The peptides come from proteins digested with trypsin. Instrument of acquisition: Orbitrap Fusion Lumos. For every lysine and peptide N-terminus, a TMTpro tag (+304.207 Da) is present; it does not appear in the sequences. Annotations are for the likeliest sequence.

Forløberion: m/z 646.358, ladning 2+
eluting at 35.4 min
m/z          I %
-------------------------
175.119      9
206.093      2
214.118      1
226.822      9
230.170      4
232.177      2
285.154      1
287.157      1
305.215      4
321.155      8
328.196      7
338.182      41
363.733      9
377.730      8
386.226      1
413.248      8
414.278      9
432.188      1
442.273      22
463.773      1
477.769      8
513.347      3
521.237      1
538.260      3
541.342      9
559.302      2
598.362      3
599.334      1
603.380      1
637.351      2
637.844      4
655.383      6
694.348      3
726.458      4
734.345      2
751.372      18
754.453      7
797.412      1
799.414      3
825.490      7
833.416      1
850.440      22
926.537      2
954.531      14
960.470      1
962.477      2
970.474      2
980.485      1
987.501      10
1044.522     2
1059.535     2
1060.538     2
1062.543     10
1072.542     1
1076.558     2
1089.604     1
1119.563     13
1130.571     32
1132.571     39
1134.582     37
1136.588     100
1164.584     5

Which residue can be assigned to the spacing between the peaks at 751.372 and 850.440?
Difference 99.068, in line with valine (V) (residue mass 99.068).

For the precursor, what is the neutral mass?
The expression (m/z − 1.00728) × 2 evaluates to 1290.701 Da.

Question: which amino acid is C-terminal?
That is arginine (R).

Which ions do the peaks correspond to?
y1 (175.12), VGG internal (214.12), GGVA internal (285.15), cleaved tag (305.22), y2-17 (321.16), b4^2 (328.20), y2 (338.18), b5^2 (377.73), b6^2 (413.25), a1 (414.28), b1 (442.27), b7^2 (477.77), a2 (513.35), y4-17 (521.24), y4 (538.26), b2 (541.34), b8^2 (559.30), b3 (598.36), prec-18^2 (637.35), prec-17^2 (637.84), b4 (655.38), y6 (694.35), a5 (726.46), y7-17 (734.35), y7 (751.37), b5 (754.45), b6 (825.49), y8-17 (833.42), y8 (850.44), a7 (926.54), b7 (954.53)

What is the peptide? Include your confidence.
1) HVGGVAEYR - 0.99

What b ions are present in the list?
b1, b2, b3, b4, b5, b6, b7 and b8.